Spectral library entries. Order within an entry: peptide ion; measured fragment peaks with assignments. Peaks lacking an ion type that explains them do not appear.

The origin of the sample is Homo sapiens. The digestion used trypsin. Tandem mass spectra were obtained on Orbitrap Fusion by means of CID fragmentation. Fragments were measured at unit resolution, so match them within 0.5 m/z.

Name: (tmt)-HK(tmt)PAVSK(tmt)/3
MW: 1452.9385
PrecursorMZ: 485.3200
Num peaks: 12
362.83 100 b2++
367.19 16 b1
368.31 2 b1 13C
446.96 10 b4++
463.36 17 y2
539.86 4 b6++
544.52 33 y6++
562.27 9 y3
724.42 6 b2
725.42 2 b2 13C
730.44 50 y5
731.45 15 y5 13C
Certainty: 0.99

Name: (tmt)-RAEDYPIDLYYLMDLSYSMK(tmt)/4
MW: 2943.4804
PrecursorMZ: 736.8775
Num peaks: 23
376.29 96 y1
377.24 14 y1 13C
507.36 97 y2
508.33 24 y2 13C
538.00 11 b7++
576.36 11 y3-H2O
594.31 97 y3
595.31 42 y3 13C
651.91 40 b9++
757.44 48 y4
758.53 18 y4 13C
815.01 68 b11++
826.49 9 y5-H2O
844.53 41 y5
845.42 16 y5 13C
871.61 41 b12++
937.18 28 b13++
957.57 4 y6
994.77 100 b14++
1051.32 28 b15++
1072.64 8 y7
1085.74 87 b16-H2O++
1094.52 14 b16++
Certainty: 0.99

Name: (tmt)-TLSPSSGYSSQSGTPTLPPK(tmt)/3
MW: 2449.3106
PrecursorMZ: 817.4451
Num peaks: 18
376.30 9 y1
531.29 11 b3
532.31 3 b3 13C
570.41 100 y3
571.34 28 y3 13C
725.88 3 b13-H2O++
776.74 8 b14-H2O++
785.57 36 b14++
796.51 12 y13++
881.62 18 y6
882.59 6 y6 13C
932.22 93 b17-H2O++
941.16 64 b17++
1022.55 4 b8
1324.65 4 b11
1569.85 10 b14
1570.72 6 b14 13C
1880.95 7 b17
Certainty: 0.99